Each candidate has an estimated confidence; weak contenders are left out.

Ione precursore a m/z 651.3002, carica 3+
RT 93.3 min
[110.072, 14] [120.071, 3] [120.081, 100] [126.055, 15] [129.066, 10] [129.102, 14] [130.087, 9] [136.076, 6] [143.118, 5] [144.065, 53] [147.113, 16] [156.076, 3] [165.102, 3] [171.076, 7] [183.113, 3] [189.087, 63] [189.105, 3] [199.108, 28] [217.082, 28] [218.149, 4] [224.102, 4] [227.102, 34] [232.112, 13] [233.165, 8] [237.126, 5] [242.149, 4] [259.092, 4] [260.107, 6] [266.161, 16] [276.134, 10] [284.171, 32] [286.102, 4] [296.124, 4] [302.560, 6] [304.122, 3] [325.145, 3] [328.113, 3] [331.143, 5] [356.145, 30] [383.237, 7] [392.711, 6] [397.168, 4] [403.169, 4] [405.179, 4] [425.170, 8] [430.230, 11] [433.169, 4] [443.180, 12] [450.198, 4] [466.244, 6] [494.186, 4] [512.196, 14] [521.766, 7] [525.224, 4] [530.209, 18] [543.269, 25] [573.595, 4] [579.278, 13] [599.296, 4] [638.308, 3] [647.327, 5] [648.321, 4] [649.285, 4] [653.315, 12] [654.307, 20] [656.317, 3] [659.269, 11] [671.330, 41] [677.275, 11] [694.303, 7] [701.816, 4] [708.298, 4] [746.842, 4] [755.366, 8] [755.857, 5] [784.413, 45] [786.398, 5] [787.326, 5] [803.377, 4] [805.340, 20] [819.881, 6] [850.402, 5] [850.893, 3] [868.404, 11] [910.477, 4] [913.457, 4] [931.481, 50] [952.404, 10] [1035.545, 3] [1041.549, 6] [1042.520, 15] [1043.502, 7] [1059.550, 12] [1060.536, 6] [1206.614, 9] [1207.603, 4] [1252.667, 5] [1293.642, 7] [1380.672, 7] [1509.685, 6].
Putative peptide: DTPEESSFQFLQC[+57.0215]VHK
Est. probability: 99%
PTMs: carbamidomethylation on C13 | Elemental formula: C85H126N22O29S | Theoretical neutral mass: 1950.8782 Da | Error: +0.3 ppm | Protein's organism: Tenebrio molitor | Residues the ladder does not order: D1-T2
Peak identities: 120.08: F immonium, 189.09: a2, 931.48: y7, 784.41: y6, 671.33: y5, 227.10: internal PE, 284.17: y2, 356.15: internal PEE, 199.11: internal TP, 217.08: b2, 543.27: y4, 654.31: y5-NH3, 530.21: internal PEESS, 266.16: y2-H2O, 147.11: y1, 1042.52: y8-NH3, 129.10: y1-H2O, 110.07: H immonium, 232.11: internal C[+57.0215]V-CO, 579.28: y14^3, 443.18: b4, 1059.55: y8, 677.28: internal PEESSF, 868.40: y14^2, 276.13: internal FQ, 130.09: y1-NH3, 1206.61: y9, 425.17: b4-H2O, 755.37: y12^2, 383.24: y3, 1380.67: y11, 1293.64: y10, 521.77: y8-NH3^2, 260.11: internal C[+57.0215]V, 392.71: y6^2, 466.24: y7^2, 819.88: y13^2, 647.33: y10^2, 259.09: internal EE, 525.22: internal QC[+57.0215]VH, 450.20: internal SSFQ, 296.12: b3-H2O, 746.84: y12-NH3^2, 397.17: internal C[+57.0215]VH, 242.15: internal LQ

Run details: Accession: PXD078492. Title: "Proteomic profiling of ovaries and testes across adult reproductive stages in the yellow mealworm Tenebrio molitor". The biological material was derived from Tenebrio molitor. Conditions of this sample: material: ovary; time: 1 days post-eclosion. The proteins underwent trypsin digestion. Spectra were acquired by HCD fragmentation; the instrument was Q Exactive HF.